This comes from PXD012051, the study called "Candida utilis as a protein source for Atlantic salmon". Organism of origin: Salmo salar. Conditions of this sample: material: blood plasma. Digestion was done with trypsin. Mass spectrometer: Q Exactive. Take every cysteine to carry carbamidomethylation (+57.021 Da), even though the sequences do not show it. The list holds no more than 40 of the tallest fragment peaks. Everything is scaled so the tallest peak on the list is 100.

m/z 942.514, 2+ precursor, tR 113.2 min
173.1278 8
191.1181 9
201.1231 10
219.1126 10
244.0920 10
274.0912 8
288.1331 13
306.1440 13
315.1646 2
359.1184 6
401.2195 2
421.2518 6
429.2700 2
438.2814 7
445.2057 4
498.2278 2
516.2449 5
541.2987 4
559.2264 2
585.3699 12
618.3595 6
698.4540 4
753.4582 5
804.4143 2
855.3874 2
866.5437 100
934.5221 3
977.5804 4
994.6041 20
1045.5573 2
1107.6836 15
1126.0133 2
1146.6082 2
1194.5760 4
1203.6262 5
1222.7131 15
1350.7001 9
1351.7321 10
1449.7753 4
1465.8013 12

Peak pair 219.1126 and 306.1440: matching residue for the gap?
It works out to 87.0314, which fits serine (S) (residue mass 87.0320).

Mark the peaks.
866.5437 -> y8+; 994.6041 -> y9+; 1107.6836 -> y10+; 1222.7131 -> y11+; 288.1331 -> b3-H2O+; 306.1440 -> b3+; 1465.8013 -> y13+; 585.3699 -> y5+; 201.1231 -> int. SL; 244.0920 -> int. NE; 219.1126 -> b2+; 191.1181 -> a2+; 173.1278 -> int. SL-CO; 438.2814 -> int. PALR; 359.1184 -> int. NED; 516.2449 -> b5-NH3+; 977.5804 -> y9-NH3+; 698.4540 -> y6+; 315.1646 -> int. SLN; 429.2700 -> y4+; 401.2195 -> b4-H2O+

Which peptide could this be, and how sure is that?
1) AFSLNEDLQPALRPVTL (prob. 99%)

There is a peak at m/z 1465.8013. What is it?
The ion y13+ accounts for m/z 1465.8013: the last 13 residues (NEDLQPALRPVTL), charge 1+.

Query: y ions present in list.
y4, y5, y6, y8, y9, y10, y11 and y13.